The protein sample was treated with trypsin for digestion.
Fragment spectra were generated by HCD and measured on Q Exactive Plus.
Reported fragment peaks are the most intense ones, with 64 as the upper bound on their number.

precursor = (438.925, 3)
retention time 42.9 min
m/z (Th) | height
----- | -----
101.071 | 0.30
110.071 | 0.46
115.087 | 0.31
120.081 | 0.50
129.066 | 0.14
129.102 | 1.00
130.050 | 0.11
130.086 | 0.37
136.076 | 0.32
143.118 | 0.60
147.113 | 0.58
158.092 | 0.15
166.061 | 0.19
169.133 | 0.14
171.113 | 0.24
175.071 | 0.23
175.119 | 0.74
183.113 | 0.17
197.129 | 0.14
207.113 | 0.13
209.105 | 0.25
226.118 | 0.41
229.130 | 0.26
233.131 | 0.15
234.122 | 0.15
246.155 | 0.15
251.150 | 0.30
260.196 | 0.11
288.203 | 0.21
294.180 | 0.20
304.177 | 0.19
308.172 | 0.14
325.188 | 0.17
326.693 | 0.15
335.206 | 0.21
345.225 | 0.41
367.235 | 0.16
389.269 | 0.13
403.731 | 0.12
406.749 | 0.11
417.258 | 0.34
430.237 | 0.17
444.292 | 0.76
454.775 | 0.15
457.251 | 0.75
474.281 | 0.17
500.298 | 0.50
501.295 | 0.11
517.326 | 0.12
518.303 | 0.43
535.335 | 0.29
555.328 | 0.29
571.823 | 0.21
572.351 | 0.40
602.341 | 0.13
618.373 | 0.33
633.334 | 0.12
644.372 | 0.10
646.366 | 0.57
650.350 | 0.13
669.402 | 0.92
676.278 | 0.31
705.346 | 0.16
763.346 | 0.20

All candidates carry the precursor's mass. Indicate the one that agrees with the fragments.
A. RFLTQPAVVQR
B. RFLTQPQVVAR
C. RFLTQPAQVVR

Option B. For the b and y ions, the match counts are 8 for A, 11 for B and 8 for C.

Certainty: 99%
Peak labels: 175.119 [y1], 246.155 [y2], 345.225 [y3], 444.292 [y4], 572.351 [y5], 669.402 [y6], 335.206 [y6^2], 304.177 [b2], 417.258 [b3], 518.303 [b4], 646.366 [b5], 158.092 [y1-NH3], 229.130 [y2-NH3], 555.328 [y5-NH3], 326.693 [y6-NH3^2], 500.298 [b4-H2O], 389.269 [a3], 618.373 [a5], 325.188 [internal-PQV], 101.071 [imm Q], 120.081 [imm F]